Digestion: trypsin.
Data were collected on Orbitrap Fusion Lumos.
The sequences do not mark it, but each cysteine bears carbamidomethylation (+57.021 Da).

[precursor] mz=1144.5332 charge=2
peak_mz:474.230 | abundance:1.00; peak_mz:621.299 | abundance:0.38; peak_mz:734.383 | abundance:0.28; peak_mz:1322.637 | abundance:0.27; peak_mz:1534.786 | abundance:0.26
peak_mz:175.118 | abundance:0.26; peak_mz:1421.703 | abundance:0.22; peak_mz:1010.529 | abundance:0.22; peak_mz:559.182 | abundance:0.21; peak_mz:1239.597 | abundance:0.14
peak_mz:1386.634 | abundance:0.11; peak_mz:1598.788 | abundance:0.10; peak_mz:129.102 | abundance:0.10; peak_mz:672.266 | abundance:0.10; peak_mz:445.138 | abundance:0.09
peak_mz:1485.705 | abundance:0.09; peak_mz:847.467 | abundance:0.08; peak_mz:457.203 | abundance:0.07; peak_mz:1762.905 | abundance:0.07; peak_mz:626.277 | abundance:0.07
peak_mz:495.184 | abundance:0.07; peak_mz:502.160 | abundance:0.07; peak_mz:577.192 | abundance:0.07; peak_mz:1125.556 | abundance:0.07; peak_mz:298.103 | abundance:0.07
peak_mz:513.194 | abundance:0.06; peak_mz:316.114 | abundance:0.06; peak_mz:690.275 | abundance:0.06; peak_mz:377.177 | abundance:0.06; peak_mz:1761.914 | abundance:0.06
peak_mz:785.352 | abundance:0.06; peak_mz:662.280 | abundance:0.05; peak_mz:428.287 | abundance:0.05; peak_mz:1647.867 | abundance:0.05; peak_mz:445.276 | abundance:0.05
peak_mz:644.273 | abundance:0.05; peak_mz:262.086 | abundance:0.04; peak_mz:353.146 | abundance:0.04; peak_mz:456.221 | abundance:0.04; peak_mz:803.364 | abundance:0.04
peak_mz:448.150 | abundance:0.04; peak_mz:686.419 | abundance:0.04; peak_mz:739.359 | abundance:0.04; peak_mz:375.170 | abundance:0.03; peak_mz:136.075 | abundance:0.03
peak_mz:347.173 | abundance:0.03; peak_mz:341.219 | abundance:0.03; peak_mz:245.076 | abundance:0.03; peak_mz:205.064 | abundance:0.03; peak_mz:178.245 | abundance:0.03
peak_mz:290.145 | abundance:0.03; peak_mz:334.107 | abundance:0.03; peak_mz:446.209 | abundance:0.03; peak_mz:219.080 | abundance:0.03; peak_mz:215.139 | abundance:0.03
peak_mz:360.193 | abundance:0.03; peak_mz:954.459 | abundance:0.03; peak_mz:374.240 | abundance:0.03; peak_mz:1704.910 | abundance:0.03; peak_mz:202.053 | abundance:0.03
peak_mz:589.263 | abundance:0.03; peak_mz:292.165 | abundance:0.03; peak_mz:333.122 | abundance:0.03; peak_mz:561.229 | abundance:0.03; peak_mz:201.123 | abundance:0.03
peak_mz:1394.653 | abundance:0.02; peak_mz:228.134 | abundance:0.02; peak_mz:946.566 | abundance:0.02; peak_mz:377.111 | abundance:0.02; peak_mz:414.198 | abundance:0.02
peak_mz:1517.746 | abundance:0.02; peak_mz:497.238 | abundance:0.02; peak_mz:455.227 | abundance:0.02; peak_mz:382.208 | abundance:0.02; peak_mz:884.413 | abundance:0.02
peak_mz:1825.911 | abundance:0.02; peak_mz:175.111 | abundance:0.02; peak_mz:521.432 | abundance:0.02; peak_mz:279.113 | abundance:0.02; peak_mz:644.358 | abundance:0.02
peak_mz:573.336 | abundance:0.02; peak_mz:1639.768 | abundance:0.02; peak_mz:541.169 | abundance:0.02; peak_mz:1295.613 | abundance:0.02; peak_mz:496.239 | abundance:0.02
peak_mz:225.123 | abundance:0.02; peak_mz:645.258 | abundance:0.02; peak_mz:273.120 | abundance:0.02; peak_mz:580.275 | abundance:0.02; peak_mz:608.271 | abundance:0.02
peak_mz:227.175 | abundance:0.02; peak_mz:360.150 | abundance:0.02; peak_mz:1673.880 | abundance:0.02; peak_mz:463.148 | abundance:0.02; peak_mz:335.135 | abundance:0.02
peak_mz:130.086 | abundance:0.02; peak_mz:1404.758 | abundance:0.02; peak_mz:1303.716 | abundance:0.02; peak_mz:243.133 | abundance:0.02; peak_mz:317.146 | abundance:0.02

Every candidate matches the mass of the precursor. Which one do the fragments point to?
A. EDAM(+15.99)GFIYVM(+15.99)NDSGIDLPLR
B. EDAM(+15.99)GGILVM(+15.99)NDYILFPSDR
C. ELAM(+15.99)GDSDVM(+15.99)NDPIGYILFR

B

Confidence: confident, 99%
Ion assignments: imm(Y) at 136.075 | y1 at 175.118 | M(+15.99)G internal at 205.064 | AM(+15.99) internal at 219.080 | IL internal at 227.175 | GGI internal at 228.134 | b2 at 245.076 | M(+15.99)N internal at 262.086 | y2-NH3 at 273.120 | y2 at 290.145 | b3-H2O at 298.103 | b3 at 316.114 | AM(+15.99)GG internal at 333.122 | DAM(+15.99) internal at 334.107 | GGIL internal at 341.219 | y3-NH3 at 360.150 | LVM(+15.99) internal at 360.193 | ILF internal at 374.240 | M(+15.99)GGI internal at 375.170 | M(+15.99)ND internal at 377.111 | y3 at 377.177 | b4-H2O at 445.138 | y4-H2O at 456.221 | y4-NH3 at 457.203 | b4 at 463.148 | y4 at 474.230 | b5-H2O at 502.160 | b6-CH4SO at 513.194 | b6-H2O at 559.182 | b6 at 577.192 | y5 at 621.299 | b7-CH4SO at 626.277 | a7 at 662.280 | b7-H2O at 672.266 | b7 at 690.275 | y6 at 734.383 | b8-CH4SO at 739.359 | b8-H2O at 785.352 | b8 at 803.364 | y7 at 847.467 | b9-H2O at 884.413 | y8 at 1010.529 | y9 at 1125.556 | y10 at 1239.597 | y11-CH4SO at 1322.637 | y11 at 1386.634 | y12-CH4SO at 1421.703 | y12 at 1485.705 | y13-CH4SO at 1534.786 | y13 at 1598.788 | y14-CH4SO at 1647.867 | y16-CH4SO at 1761.914 | y16-CH4SO isotope at 1762.905 | y16 at 1825.911